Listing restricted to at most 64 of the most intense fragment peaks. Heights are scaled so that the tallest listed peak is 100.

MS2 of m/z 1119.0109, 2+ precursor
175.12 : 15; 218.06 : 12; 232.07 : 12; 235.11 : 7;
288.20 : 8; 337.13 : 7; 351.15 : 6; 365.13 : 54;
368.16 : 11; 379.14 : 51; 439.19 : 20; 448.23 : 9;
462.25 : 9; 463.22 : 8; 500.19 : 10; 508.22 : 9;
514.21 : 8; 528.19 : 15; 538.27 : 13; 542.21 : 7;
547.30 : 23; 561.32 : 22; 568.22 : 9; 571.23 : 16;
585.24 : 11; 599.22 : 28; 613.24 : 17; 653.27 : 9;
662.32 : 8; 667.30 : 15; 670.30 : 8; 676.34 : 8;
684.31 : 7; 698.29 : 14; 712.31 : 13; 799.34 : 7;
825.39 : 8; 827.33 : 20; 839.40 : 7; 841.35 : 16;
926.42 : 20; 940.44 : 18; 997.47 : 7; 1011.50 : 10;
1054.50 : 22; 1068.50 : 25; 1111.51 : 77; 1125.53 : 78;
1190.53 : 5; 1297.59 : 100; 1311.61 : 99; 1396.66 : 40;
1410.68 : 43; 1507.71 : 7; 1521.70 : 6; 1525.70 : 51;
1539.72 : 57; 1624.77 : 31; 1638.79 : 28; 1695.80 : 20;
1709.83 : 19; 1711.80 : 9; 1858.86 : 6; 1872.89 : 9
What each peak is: no assignments
Suggested sequence: no peptide assigned
Precursor neutral mass: 2236.007 Da

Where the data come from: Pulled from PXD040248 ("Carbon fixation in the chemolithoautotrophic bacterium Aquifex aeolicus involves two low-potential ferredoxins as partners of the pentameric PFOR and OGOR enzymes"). Source species: Aquifex aeolicus. Enzyme used for proteolysis: trypsin. Instrument = Q Exactive; fragmentation = HCD.